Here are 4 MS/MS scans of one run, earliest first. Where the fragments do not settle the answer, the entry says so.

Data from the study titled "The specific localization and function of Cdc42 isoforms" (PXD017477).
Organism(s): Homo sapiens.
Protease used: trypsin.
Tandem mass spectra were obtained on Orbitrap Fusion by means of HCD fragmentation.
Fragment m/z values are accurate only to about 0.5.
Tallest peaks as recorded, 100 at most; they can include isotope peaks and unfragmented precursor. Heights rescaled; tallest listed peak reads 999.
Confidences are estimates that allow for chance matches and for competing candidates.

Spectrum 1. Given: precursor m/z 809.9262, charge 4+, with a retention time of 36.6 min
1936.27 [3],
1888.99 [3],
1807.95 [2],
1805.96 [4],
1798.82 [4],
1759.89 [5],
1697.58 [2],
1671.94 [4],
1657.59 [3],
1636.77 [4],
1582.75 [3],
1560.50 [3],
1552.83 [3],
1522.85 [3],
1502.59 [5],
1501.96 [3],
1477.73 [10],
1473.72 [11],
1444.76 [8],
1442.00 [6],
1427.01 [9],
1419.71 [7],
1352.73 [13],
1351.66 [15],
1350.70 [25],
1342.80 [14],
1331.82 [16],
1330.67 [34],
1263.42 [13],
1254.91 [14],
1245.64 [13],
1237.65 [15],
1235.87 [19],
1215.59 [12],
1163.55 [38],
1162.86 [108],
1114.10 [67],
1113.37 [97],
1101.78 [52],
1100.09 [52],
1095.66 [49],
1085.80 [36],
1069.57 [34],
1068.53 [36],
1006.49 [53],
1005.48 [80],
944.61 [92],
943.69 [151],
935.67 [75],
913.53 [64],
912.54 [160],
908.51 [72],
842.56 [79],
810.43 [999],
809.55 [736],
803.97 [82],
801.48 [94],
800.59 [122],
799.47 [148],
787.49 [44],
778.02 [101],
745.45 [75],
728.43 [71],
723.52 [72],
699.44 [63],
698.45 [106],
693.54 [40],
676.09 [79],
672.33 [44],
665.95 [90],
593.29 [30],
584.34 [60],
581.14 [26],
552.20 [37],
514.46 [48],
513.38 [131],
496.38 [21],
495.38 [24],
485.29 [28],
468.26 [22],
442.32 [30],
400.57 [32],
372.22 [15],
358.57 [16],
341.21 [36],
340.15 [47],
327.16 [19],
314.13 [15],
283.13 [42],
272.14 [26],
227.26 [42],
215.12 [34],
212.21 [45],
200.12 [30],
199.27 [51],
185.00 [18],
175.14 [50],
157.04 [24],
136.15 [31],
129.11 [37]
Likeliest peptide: RGTTESKEVLSQGQQQGAPNAGVITNAPLQR via the M+1 peak
Certainty: 75%
Precursor neutral mass: 3235.676 Da (M+1 peak)
Annotated peaks:
mz,ion
129.11,a1
157.04,y1-H2O
175.14,y1
400.57,y7++
513.38,y4
514.46,y4 isotope
584.34,y5
676.09,y13++
698.45,y6
699.44,y6 isotope
723.52,b21+++
799.47,y7
803.97,y16++
912.54,y8
913.53,y8 isotope
943.69,b18++
1101.78,b10
1113.37,b22++
1162.86,b23++
1350.70,y13
1351.66,y13 isotope
1473.72,a14
1501.96,b14

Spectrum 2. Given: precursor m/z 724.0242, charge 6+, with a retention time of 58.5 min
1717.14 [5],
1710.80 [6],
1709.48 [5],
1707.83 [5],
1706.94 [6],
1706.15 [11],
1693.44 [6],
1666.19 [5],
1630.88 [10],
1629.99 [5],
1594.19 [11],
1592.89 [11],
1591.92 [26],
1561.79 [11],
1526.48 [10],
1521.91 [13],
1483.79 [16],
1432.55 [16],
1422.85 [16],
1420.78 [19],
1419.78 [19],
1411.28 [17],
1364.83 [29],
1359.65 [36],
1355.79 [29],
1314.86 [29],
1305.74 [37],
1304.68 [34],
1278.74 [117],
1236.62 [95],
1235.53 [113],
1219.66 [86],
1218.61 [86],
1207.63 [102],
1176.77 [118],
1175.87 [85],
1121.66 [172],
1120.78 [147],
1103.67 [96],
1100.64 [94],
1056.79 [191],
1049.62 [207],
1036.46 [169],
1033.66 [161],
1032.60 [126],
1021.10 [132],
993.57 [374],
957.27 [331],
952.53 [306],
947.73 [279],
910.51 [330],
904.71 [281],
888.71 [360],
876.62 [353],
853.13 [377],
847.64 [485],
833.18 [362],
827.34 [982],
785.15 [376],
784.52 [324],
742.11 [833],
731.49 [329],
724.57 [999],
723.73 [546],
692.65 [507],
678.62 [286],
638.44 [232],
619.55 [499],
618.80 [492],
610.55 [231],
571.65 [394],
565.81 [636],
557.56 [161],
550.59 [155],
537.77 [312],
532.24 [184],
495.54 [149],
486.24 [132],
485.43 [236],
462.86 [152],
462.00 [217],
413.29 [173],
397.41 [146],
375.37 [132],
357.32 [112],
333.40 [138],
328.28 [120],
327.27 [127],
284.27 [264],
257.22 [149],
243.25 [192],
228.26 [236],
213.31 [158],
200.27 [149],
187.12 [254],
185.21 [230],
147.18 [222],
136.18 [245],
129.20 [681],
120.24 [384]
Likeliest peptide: KIDAFQHMQHFVQTMQQQAQHAIATEDQQHKQELHK via the M+1 peak
Certainty: 95%
Chemical formula: C187H289N59O57S2 | Calculated mass: 4337.0971 Da | Explained intensity: 34% | Precursor neutral mass: 4338.102 Da (M+1 peak) | Stretches of unproven order: K1-D3, F5-Q9, A24-E33
Annotated peaks:
mz,ion
120.24,imm. F
129.20,y1-H2O
147.18,y1
284.27,y2
357.32,b3
397.41,y3
550.59,b9++
618.80,b10++
692.65,b11++
742.11,b12++
833.18,y21+++
853.13,y14++
876.62,y22+++
888.71,y15++
910.51,y23+++
957.27,y16++
1021.10,y17++
1056.79,y18++
1120.78,y19++
1175.87,y9 or y20-H2O++
1218.61,b10-H2O
1219.66,b10-NH3
1304.68,y32+++
1364.83,y23++
1591.92,y13
1592.89,y13 isotope

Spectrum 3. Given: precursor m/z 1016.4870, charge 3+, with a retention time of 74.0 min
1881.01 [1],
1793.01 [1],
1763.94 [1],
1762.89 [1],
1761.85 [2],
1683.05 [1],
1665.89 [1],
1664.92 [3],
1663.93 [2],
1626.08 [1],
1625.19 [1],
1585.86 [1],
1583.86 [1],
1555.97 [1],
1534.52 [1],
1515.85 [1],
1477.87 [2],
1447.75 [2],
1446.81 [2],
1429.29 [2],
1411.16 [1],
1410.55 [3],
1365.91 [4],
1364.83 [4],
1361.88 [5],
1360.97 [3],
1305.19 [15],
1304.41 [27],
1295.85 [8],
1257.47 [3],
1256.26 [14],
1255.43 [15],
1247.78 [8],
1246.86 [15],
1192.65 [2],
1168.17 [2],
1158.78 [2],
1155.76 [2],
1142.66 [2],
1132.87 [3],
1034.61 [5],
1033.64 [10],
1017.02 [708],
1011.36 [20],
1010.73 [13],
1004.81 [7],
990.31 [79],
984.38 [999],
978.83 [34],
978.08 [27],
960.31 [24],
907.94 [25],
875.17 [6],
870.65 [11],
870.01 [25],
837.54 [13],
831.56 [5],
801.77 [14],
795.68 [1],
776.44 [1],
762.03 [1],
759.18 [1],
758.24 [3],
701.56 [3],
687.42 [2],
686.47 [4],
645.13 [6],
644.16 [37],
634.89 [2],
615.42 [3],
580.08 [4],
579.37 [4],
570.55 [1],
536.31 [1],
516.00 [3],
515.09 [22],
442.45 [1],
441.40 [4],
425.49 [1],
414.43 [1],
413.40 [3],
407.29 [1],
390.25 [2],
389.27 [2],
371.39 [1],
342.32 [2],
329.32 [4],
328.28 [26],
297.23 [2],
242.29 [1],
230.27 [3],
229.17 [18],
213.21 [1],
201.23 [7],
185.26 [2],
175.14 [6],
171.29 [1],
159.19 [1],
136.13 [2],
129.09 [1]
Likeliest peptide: VEVLPQARAS[Phospho]WESLDEEWRAPQAGSR
Certainty: 60%
Competing matches: VEVLPQARASWES[Phospho]LDEEWRAPQAGSR (15%); VEVLPQARASWESLDEEWRAPQAGS[Phospho]R (5%)
The site of the modification is ambiguous.
Precursor neutral mass: 3046.439 Da
Annotated peaks, taking the likeliest candidate:
mz,ion
328.28,b3
515.09,y9++
644.16,y11++
870.01,y22+++
907.94,y24-H3PO4+++
1304.41,y22++

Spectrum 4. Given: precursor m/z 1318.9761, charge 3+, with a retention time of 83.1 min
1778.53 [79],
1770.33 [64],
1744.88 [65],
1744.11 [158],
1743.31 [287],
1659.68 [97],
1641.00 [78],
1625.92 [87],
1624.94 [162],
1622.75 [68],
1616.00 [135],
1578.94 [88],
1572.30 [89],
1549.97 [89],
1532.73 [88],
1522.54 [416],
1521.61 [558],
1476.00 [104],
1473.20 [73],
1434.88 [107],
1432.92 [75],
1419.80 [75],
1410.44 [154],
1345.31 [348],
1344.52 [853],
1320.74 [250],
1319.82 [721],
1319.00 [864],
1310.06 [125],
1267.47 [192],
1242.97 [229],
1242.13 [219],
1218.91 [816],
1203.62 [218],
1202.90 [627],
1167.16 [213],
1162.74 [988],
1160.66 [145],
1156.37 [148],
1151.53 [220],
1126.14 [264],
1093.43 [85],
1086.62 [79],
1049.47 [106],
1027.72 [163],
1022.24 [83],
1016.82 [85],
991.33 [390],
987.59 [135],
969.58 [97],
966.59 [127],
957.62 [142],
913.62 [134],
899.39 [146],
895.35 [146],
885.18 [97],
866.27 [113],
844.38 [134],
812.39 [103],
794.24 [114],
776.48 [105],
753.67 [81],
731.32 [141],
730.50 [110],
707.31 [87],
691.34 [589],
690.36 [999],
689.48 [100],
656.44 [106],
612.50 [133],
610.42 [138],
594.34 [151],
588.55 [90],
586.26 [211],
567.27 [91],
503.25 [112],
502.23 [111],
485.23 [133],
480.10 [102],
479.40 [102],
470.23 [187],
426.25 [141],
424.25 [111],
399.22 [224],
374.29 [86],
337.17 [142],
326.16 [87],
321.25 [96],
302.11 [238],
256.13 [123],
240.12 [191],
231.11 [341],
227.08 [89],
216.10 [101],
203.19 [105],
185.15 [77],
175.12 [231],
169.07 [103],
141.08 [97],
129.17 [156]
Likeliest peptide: no reliable match
Precursor neutral mass: 3953.906 Da